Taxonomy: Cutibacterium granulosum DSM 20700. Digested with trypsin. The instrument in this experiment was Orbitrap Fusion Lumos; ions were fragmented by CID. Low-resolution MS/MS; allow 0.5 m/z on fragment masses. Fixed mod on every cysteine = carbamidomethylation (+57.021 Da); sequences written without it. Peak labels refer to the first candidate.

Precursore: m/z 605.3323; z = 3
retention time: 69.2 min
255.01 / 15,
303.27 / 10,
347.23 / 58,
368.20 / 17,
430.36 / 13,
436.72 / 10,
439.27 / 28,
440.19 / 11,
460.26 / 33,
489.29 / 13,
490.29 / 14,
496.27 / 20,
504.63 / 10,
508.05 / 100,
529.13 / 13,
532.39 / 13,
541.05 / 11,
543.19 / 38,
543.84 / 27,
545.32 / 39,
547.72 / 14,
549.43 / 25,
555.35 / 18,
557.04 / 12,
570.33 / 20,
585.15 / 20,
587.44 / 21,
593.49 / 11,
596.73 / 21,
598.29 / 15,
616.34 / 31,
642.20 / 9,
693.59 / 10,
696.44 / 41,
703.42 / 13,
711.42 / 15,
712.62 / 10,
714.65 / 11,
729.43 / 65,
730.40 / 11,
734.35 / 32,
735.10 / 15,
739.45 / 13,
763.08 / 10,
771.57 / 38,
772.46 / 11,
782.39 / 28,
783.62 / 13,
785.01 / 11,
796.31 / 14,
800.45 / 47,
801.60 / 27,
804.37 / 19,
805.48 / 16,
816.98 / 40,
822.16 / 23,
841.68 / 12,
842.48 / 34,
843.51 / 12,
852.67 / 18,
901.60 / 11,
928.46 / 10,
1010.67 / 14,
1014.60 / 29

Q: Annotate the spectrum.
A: 347.23 y3 +TAR, 460.26 y4 +L, 703.42 y6 +DQ, 804.37 y7 +T, 1014.60 y9 +PI, 508.05 y9++, 543.19 y10++ +A, 430.36 b5, 616.34 b6 +W, 729.43 b7 +I, 800.45 b8 +A, 1010.67 b10 +PI, 734.35 b14++, 785.01 b15++ +T, 570.33 y5-H2O, 598.29 b6-H2O, 711.42 b7-H2O, 730.40 b7 M+1, 801.60 b8 M+1

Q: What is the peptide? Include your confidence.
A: ATVTGWIAPITDQLTAR (almost certain, 99%)

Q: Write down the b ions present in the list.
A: b5, b6, b7, b8, b10, b14 and b15.